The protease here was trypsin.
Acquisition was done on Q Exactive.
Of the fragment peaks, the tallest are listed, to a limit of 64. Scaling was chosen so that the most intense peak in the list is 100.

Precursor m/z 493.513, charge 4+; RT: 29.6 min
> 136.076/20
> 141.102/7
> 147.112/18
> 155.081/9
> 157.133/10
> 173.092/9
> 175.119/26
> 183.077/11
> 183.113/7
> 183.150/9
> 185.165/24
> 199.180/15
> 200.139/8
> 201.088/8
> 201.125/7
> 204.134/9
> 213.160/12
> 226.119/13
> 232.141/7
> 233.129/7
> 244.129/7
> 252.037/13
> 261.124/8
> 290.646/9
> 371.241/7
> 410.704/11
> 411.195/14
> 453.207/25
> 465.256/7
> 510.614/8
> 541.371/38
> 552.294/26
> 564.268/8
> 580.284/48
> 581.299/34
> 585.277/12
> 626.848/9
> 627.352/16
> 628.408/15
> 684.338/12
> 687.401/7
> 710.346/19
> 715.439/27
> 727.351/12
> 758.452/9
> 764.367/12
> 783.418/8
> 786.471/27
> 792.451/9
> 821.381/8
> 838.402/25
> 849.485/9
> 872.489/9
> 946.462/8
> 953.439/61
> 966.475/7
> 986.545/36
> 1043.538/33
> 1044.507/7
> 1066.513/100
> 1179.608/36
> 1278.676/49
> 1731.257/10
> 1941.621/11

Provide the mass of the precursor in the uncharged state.
The expression (m/z − 1.00728) × 4 evaluates to 1970.023 Da.

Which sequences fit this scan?
DKAQHIVILDQEKYDR (very high)

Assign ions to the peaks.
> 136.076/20 [imm(Y)]
> 141.102/7 [unknown]
> 147.112/18 [unknown]
> 155.081/9 [unknown]
> 157.133/10 [unknown]
> 173.092/9 [unknown]
> 175.119/26 [y1]
> 183.077/11 [unknown]
> 183.113/7 [unknown]
> 183.150/9 [unknown]
> 185.165/24 [internal IV-CO]
> 199.180/15 [unknown]
> 200.139/8 [internal KA]
> 201.088/8 [unknown]
> 201.125/7 [unknown]
> 204.134/9 [unknown]
> 213.160/12 [internal IV]
> 226.119/13 [b2-H2O]
> 232.141/7 [unknown]
> 233.129/7 [unknown]
> 244.129/7 [b2]
> 252.037/13 [unknown]
> 261.124/8 [unknown]
> 290.646/9 [b5(2+)]
> 371.241/7 [unknown]
> 410.704/11 [y6-H2O(2+)]
> 411.195/14 [y6-NH3(2+)]
> 453.207/25 [y3]
> 465.256/7 [internal KAQH]
> 510.614/8 [unknown]
> 541.371/38 [unknown]
> 552.294/26 [unknown]
> 564.268/8 [y4-NH3]
> 580.284/48 [b5]
> 581.299/34 [y4]
> 585.277/12 [unknown]
> 626.848/9 [unknown]
> 627.352/16 [unknown]
> 628.408/15 [unknown]
> 684.338/12 [unknown]
> 687.401/7 [unknown]
> 710.346/19 [y5]
> 715.439/27 [unknown]
> 727.351/12 [unknown]
> 758.452/9 [unknown]
> 764.367/12 [unknown]
> 783.418/8 [unknown]
> 786.471/27 [unknown]
> 792.451/9 [b7]
> 821.381/8 [y6-NH3]
> 838.402/25 [y6]
> 849.485/9 [unknown]
> 872.489/9 [unknown]
> 946.462/8 [unknown]
> 953.439/61 [y7]
> 966.475/7 [unknown]
> 986.545/36 [unknown]
> 1043.538/33 [unknown]
> 1044.507/7 [unknown]
> 1066.513/100 [y8]
> 1179.608/36 [y9]
> 1278.676/49 [y10]
> 1731.257/10 [unknown]
> 1941.621/11 [unknown]
Probably co-isolated: EAASSPLALK, charge 2, m/z 493.78; its peaks: y1 at 147.112; b2 at 201.088; y5 at 541.371; y6 at 628.408; y7 at 715.439; y8 at 786.471